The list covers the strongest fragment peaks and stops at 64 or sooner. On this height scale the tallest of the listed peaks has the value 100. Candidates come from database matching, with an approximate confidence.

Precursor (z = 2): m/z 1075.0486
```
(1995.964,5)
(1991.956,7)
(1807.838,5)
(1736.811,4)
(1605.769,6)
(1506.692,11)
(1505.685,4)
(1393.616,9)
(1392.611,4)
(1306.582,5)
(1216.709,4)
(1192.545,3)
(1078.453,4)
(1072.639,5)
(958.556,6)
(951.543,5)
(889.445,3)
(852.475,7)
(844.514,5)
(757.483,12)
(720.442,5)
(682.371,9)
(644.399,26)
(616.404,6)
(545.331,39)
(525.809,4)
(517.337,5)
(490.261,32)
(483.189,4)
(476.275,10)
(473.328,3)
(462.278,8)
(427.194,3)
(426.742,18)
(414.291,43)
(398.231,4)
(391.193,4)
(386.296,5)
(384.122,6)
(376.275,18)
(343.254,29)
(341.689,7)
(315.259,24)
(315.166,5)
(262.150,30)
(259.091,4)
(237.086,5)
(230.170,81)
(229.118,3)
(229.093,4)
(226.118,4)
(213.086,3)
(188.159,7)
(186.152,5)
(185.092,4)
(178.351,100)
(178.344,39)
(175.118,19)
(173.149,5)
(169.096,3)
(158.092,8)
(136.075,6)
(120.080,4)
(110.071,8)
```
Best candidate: (+229.16)-LAMVLSNLNNNMDVESR 99%
Mass error: -2.0 ppm
Cleavages seen: 12 of 16
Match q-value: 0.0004
Peptide ends: one end was not made by the enzyme
Order not fixed by the main ion series: N9-D13
What each peak is:
```
(1995.964,5) "n/a"
(1991.956,7) "n/a"
(1807.838,5) "n/a"
(1736.811,4) "n/a"
(1605.769,6) "n/a"
(1506.692,11) "n/a"
(1505.685,4) "y_13"
(1393.616,9) "n/a"
(1392.611,4) "y_12"
(1306.582,5) "n/a"
(1216.709,4) "n/a"
(1192.545,3) "n/a"
(1078.453,4) "y_9"
(1072.639,5) "n/a"
(958.556,6) "b_7"
(951.543,5) "n/a"
(889.445,3) "n/a"
(852.475,7) "n/a"
(844.514,5) "b_6"
(757.483,12) "b_5"
(720.442,5) "n/a"
(682.371,9) "n/a"
(644.399,26) "b_4"
(616.404,6) "a_4"
(545.331,39) "b_3"
(525.809,4) "n/a"
(517.337,5) "a_3"
(490.261,32) "y_4"
(483.189,4) "n/a"
(476.275,10) "n/a"
(473.328,3) "n/a"
(462.278,8) "n/a"
(427.194,3) "n/a"
(426.742,18) "n/a"
(414.291,43) "b_2"
(398.231,4) "n/a"
(391.193,4) "y_3"
(386.296,5) "a_2"
(384.122,6) "n/a"
(376.275,18) "n/a"
(343.254,29) "b_1"
(341.689,7) "n/a"
(315.259,24) "a_1"
(315.166,5) "internal LSN"
(262.150,30) "y_2"
(259.091,4) "n/a"
(237.086,5) "n/a"
(230.170,81) "whole tag"
(229.118,3) "n/a"
(229.093,4) "n/a"
(226.118,4) "n/a"
(213.086,3) "n/a"
(188.159,7) "n/a"
(186.152,5) "n/a"
(185.092,4) "n/a"
(178.351,100) "n/a"
(178.344,39) "n/a"
(175.118,19) "y_1"
(173.149,5) "n/a"
(169.096,3) "n/a"
(158.092,8) "y_1-NH3"
(136.075,6) "n/a"
(120.080,4) "n/a"
(110.071,8) "n/a"
```

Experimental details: The study covers Homo sapiens and Mus musculus. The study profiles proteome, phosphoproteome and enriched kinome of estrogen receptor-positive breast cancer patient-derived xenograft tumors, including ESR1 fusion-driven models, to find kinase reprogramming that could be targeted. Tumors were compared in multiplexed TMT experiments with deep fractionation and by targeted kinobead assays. Sample details: material: patient-derived xenograft tumor; clinical group: ER-positive breast cancer; fraction: 04. The peptides come from proteins digested with trypsin. Data were collected with HCD fragmentation on LTQ Orbitrap.